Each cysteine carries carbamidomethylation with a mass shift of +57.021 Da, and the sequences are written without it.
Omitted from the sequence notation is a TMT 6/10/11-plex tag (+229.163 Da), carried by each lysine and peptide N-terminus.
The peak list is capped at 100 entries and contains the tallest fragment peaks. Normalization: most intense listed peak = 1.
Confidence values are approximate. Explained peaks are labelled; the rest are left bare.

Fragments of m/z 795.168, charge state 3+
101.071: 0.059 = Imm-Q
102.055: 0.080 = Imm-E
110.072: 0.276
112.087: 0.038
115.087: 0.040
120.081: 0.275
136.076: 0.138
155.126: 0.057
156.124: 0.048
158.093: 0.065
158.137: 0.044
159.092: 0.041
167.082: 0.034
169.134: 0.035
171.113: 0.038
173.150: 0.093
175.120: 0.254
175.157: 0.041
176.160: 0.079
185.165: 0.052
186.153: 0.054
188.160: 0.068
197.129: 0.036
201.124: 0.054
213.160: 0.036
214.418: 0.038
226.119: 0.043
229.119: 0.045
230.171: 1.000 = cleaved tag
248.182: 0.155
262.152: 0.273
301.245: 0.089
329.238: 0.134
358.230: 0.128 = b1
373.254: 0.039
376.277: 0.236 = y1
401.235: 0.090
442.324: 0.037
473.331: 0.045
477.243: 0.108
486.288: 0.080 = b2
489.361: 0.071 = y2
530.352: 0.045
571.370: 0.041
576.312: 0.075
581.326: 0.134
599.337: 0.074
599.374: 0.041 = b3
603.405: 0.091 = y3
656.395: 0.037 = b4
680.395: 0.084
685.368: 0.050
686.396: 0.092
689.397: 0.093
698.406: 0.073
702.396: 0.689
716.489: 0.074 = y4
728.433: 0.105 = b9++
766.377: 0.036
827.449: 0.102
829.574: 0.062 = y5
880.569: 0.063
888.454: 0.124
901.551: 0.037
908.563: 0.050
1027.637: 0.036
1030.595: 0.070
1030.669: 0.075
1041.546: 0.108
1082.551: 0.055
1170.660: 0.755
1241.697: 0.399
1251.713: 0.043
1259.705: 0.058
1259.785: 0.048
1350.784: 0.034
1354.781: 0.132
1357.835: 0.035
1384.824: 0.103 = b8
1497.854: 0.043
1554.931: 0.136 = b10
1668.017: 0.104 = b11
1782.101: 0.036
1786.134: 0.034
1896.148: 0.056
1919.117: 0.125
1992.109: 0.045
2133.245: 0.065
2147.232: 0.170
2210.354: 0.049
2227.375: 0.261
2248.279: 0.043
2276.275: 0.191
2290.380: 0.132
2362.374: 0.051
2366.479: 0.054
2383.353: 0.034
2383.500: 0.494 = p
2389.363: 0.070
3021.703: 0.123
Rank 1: QQLGIEKEAVLLNLK, probability 90%
Modifications: only the fixed ones
Formula: C100[13C]12H194N23[15N]3O29
Monoisotopic mass: 2382.4819 Da
Share of listed intensity explained: 26%
Backbone bonds with an ion: 11 of 14
Protein match: Large ribosomal subunit protein mL44 (MRPL44, Q9H9J2)
Observed mass: 2382.482 Da

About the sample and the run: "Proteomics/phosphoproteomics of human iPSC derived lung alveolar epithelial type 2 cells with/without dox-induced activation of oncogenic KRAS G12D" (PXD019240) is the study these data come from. Biological source: Homo sapiens. Experimental condition: strain: iPSC line with NKX2-1 GFP and SFTPC tdTomato reporters; material: iPSC-derived alveolar epithelial type 2 cells; genotype: doxycycline-inducible KRAS G12D in AAVS1; extract: whole proteome; tmt mix: doxycycline vs vehicle. Digestion protease: trypsin. Analysis was carried out on Q Exactive HF-X. Fragment m/z values are singly charged equivalents where a charge could be assigned, and as recorded otherwise.